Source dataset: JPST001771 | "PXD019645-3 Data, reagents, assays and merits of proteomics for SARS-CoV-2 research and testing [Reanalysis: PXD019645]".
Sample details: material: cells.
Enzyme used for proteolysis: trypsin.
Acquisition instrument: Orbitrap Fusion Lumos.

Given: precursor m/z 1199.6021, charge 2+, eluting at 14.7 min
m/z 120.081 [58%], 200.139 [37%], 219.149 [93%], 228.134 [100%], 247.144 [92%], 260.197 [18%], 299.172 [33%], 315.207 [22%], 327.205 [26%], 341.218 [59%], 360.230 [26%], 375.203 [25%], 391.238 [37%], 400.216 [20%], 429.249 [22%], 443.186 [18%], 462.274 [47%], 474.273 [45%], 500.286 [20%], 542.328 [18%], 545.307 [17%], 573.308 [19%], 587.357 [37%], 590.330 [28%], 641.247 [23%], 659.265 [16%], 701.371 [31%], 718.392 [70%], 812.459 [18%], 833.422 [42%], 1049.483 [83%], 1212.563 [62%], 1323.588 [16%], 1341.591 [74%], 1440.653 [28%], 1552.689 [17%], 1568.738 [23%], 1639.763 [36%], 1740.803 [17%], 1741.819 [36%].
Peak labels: 120.081 F immonium | 200.139 int. LN-CO | 219.149 a2 | 228.134 int. LN | 247.144 b2 | 260.197 y2 | 299.172 int. NLA | 327.205 int. VLN | 341.218 int. LNL | 360.230 b3 | 391.238 y3 | 400.216 int. NLAT | 443.186 int. DQQA | 462.274 y4 | 474.273 b4 | 573.308 y5-NH3 | 587.357 b5 | 590.330 y5 | 701.371 y6-NH3 | 718.392 y6 | 812.459 b8-H2O | 833.422 y7 | 1049.483 y9 | 1212.563 y10 | 1323.588 y11-H2O | 1341.591 y11 | 1440.653 y12 | 1568.738 y13 | 1639.763 y14 | 1740.803 y15
Peptide call: FVLNLATAQVEYSEDQQAMLK
Confidence: very strong, 99%
PTMs: none | Elemental formula: C106H168N26O35S | Theoretical neutral mass: 2397.1886 Da | Mass error: +0.4 ppm | Explained intensity: 86% | Bond coverage: 17 of 20 | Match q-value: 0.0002 | Measured neutral mass: 2397.190 Da | Residues whose order the peaks leave open: F1-V2, S13-E14, L20-K21